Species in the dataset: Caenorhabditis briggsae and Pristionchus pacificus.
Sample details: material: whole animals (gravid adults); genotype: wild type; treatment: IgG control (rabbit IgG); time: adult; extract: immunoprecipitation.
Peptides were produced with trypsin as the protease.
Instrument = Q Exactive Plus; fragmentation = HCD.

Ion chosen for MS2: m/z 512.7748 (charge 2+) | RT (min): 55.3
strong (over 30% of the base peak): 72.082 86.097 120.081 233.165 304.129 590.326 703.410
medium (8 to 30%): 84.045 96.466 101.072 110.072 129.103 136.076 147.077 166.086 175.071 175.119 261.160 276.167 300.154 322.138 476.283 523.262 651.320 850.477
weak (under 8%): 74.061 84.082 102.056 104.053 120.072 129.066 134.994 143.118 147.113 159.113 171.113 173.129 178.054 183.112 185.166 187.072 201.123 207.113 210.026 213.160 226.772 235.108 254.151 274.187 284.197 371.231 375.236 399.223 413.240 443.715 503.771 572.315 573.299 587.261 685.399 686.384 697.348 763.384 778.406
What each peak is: [(175.119, "y1 +R"), (276.167, "y2 +T"), (375.236, "y3 +V"), (476.283, "y4 +T"), (590.326, "y5 +N"), (703.410, "y6 +I"), (850.477, "y7 +F"), (175.071, "b2 +SS"), (322.138, "b3 +F"), (572.315, "y5-H2O"), (573.299, "y5-NH3"), (685.399, "y6-H2O"), (686.384, "y6-NH3"), (304.129, "b3-H2O"), (147.077, "a2"), (503.771, "parent-H2O^2"), (173.129, "int. TV-CO"), (183.112, "int. TV-H2O"), (201.123, "int. TV"), (207.113, "int. SF-CO"), (233.165, "int. FI-CO"), (235.108, "int. SF"), (261.160, "int. FI"), (72.082, "Imm-V"), (74.061, "Imm-T"), (86.097, "Imm-L/I"), (120.081, "Imm-F")]
Peptide matches:
1. SSFINTVTR - 0.99
Modifications: none | Molecular formula: C44H73N13O15 | Monoisotopic mass: 1023.5349 Da | Error: +0.1 ppm | Matched intensity: 71% | Neutral mass: 1023.535 Da